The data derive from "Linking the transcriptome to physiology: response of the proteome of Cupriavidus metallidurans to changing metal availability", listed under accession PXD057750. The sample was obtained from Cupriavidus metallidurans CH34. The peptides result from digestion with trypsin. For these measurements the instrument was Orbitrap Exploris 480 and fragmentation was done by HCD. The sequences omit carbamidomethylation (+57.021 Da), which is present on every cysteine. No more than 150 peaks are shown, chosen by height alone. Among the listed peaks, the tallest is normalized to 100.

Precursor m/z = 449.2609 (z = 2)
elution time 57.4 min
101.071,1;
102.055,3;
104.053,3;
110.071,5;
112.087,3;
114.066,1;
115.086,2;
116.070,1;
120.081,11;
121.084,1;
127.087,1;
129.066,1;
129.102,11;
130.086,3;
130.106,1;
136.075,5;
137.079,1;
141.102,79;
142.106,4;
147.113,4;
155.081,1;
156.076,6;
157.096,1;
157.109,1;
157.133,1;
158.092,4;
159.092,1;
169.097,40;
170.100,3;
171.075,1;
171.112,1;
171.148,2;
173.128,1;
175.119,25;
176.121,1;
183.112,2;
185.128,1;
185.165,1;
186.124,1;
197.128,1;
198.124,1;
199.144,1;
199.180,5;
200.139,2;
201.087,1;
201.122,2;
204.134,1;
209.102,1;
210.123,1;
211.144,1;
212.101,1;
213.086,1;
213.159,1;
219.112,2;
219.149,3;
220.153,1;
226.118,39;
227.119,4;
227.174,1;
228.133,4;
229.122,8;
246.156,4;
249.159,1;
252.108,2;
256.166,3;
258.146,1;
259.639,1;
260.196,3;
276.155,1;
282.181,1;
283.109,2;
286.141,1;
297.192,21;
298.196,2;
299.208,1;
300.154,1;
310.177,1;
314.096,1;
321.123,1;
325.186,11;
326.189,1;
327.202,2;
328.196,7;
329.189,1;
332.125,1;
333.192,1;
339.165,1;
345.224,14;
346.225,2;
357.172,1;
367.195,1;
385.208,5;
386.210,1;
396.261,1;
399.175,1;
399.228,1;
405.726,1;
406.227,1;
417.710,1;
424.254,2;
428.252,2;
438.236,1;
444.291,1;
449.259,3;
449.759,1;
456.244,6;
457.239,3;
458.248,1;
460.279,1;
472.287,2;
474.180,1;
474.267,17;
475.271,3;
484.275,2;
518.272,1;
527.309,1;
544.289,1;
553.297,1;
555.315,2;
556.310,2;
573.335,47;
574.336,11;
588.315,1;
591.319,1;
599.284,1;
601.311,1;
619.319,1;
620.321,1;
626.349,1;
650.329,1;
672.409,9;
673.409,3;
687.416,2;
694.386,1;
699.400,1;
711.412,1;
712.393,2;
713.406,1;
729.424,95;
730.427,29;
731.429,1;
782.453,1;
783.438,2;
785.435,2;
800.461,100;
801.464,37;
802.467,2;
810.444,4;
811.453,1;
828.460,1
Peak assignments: 175.119 [y1], 246.156 [y2], 713.406 [y7], 185.128 [b2], 256.166 [b3], 327.202 [b4], 157.109 [y1-H2O], 158.092 [y1-NH3], 157.133 [a2], 299.208 [a4], 449.259 [precursor^2], 112.087 [immonium R-NH3], 176.121 [y1 iso1], 449.759 [precursor^2 iso1]
Interpretation: IAAALPDAR - possible; else IAAAPLDAR - unlikely